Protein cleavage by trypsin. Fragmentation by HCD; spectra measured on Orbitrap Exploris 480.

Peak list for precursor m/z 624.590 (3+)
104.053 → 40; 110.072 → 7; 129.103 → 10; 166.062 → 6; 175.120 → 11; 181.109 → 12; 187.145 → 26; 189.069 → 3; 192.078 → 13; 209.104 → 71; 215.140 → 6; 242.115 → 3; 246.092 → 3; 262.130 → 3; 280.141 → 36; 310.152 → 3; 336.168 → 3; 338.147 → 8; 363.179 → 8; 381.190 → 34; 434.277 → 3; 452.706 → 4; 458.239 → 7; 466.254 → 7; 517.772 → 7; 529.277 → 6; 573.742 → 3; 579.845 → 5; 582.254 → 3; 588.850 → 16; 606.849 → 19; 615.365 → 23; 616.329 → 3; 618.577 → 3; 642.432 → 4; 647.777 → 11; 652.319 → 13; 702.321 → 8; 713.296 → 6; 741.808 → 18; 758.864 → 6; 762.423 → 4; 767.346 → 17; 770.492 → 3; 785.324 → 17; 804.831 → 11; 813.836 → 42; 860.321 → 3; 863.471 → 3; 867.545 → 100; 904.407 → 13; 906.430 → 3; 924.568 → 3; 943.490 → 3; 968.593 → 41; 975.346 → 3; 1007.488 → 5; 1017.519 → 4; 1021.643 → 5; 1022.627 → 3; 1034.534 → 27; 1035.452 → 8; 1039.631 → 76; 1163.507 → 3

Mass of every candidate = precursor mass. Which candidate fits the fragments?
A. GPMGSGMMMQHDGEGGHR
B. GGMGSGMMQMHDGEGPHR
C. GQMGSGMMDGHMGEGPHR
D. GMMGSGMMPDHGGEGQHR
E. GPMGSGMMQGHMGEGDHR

It's B: GGMGSGMMQMHDGEGPHR. For the b and y ions, the match counts are 1 for A, 15 for B, 3 for C, 2 for D and 1 for E.

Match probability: 0.99
Ion assignments: 104.053 [imm M]; 110.072 [imm H]; 175.120 [y1]; 246.092 [b3]; 452.706 [y8++]; 466.254 [y4]; 573.742 [y10-NH3++]; 582.254 [y10++]; 647.777 [y11++]; 652.319 [y6]; 713.296 [y12++]; 741.808 [y13++]; 767.346 [y7]; 785.324 [y14++]; 804.831 [y15-H2O++]; 813.836 [y15++]; 904.407 [y8]; 1035.452 [y9]; 1163.507 [y10]
Likely co-fragmented peptide: AHATPQGVVVLR (2+, m/z 624.37): 209.104 [b2]; 280.141 [b3]; 381.190 [b4]; 642.432 [y6]; 770.492 [y7]; 867.545 [y8]; 968.593 [y9]; 1039.631 [y10]